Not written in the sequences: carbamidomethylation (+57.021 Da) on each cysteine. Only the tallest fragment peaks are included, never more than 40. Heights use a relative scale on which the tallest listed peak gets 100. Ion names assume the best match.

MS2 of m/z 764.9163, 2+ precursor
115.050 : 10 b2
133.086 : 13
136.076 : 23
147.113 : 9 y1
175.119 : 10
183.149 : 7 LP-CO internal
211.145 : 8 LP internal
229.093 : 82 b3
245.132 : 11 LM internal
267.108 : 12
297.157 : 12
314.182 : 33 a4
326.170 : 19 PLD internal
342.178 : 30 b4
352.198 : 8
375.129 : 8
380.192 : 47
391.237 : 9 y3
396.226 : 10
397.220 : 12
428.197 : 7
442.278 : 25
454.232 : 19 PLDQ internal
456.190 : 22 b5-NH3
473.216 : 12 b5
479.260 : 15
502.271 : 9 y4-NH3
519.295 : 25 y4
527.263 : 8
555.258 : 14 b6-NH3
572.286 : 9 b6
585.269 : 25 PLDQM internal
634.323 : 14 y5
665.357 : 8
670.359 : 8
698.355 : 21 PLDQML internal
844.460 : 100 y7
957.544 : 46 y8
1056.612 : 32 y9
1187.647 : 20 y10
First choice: GGNLMVLPLDQMLK
Est. probability: 99%
Chemical formula: C67H117N17O19S2
Monoisotopic mass: 1527.8153 Da
Mass error: +1.8 ppm
Matched intensity: 72%
Neutral mass: 1527.818 Da
Order not shown by the fragments: P8-L9, M12-L13

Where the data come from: The digestion used trypsin. The instrument was Q Exactive HF, and the fragmentation method was HCD.